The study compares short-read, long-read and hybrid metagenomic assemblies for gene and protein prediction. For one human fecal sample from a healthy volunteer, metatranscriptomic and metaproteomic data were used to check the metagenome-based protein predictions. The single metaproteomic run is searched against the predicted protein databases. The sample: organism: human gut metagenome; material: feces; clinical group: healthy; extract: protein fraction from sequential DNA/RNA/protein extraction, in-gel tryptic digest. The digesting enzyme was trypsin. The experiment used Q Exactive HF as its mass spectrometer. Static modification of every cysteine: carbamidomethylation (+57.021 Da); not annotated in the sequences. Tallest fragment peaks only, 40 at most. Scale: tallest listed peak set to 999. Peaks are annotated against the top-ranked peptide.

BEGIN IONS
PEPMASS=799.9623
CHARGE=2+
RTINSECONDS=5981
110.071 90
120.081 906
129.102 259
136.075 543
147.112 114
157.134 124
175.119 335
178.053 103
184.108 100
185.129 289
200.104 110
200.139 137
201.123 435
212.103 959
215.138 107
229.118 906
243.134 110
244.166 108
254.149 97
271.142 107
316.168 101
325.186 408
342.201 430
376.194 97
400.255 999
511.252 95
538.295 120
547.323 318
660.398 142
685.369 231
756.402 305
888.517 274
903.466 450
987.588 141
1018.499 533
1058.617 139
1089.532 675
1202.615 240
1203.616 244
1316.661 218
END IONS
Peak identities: 147.112 -> y1 | 400.255 -> y4 | 547.323 -> y5 | 888.517 -> y8 | 987.588 -> y9 | 1058.617 -> y10 | 229.118 -> b2 | 342.201 -> b3 | 129.102 -> y1-H2O | 201.123 -> a2 | 254.149 -> internal-PGV | 120.081 -> immonium F
ID: VEIAQAVEVLFPGVK
ID confidence: firm
Mods: none | Elemental formula: C75H123N17O21 | Monoisotopic mass: 1597.9079 Da | Error: +1.3 ppm | Share of listed intensity explained: 41% | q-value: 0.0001